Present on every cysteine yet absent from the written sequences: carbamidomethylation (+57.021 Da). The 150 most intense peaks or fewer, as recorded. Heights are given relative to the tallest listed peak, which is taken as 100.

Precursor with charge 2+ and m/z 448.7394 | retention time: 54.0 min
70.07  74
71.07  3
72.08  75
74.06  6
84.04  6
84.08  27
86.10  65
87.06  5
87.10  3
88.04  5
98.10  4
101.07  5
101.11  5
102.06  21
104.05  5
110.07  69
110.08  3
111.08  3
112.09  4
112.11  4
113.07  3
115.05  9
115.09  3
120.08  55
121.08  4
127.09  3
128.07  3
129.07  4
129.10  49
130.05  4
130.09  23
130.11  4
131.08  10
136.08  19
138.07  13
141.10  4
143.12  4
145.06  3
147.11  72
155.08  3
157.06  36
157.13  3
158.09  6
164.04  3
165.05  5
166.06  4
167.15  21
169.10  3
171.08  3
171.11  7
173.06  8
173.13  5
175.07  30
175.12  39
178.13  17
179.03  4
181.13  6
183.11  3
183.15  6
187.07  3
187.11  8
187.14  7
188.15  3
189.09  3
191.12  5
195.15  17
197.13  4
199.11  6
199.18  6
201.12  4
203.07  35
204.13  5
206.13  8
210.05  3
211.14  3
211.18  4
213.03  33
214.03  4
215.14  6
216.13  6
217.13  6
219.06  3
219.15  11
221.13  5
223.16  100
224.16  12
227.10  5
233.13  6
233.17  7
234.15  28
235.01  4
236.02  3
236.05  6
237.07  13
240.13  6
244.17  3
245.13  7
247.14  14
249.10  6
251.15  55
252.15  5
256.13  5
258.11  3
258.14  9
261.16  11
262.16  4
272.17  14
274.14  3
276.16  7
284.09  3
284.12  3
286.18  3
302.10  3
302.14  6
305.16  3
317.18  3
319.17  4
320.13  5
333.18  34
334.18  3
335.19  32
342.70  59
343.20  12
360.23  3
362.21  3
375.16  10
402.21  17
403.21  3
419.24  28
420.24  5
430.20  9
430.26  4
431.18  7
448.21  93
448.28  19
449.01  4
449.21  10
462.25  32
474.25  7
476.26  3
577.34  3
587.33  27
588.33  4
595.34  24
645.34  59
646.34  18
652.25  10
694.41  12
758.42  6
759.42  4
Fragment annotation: 147.11 = y1, 234.15 = y2, 335.19 = y3, 595.34 = y5, 694.41 = y6, 203.07 = b2, 302.14 = b3, 129.10 = y1-H2O, 130.09 = y1-NH3, 216.13 = y2-H2O, 317.18 = y3-H2O, 430.26 = y4-H2O, 577.34 = y5-H2O, 284.12 = b3-H2O, 175.07 = a2, 274.14 = a3, 360.23 = internal VFL, 72.08 = immonium V, 74.06 = immonium T, 84.08 = immonium K-NH3, 86.10 = immonium L/I, 88.04 = immonium D, 101.11 = immonium K, 120.08 = immonium F, 87.10 = immonium L/I M+1, 121.08 = immonium F M+1, 130.11 = y1-H2O M+1
Best match: SDVFLTSK [95%]
Elemental formula: C40H65N9O14 | Calculated mass: 895.4651 Da | Matched intensity: 29% | Backbone bonds with an ion: 5 of 7 | Source protein: NADP-dependent oxidoreductase domain-containing protein (CELE_F53F1.2, P91997) | Residues: 79-86 | Organism: Caenorhabditis elegans | Measured neutral mass: 895.464 Da

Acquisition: The study's record names Caenorhabditis elegans and Homo sapiens. The sample was digested using trypsin. Fragmentation: HCD; instrument: Q Exactive HF.